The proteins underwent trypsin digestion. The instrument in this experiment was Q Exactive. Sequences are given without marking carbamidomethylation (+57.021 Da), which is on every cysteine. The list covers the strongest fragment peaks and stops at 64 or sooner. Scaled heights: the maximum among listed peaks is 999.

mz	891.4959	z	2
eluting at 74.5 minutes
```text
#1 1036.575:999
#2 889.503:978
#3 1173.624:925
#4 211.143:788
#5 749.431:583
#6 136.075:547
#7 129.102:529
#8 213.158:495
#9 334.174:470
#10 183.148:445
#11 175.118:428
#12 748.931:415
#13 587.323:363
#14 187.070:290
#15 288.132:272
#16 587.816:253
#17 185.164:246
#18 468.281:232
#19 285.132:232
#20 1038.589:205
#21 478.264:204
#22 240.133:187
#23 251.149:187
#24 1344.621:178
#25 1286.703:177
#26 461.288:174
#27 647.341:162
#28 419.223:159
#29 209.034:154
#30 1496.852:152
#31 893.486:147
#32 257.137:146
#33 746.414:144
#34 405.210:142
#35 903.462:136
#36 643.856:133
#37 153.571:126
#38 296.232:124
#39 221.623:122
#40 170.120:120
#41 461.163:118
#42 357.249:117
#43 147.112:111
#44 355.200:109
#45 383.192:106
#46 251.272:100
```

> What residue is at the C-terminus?
R (arginine).

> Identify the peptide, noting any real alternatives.
EGVPLIHFGTGTTAILR, probability 0.99

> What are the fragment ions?
1036.575: y(10) | 889.503: y(9) | 1173.624: y(11) | 211.143: int. PL | 749.431: y(14)(2+) isotope | 183.148: int. PL-CO | 175.118: y(1) | 748.931: y(14)(2+) | 587.323: y(11)(2+) | 187.070: b(2) | 285.132: int. HF | 478.264: b(5)-H2O | 251.149: int. IH | 1286.703: y(12) | 1496.852: y(14) | 893.486: b(8) | 257.137: int. HF-CO | 746.414: b(7) | 643.856: y(12)(2+) | 383.192: b(4)

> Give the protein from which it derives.
Uroporphyrinogen decarboxylase (hemE, A0A0K2G989), residues 231 to 247.

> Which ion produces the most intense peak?
At m/z 1036.575: y(10), corresponding to the last 10 residues (FGTGTTAILR), charge 1+.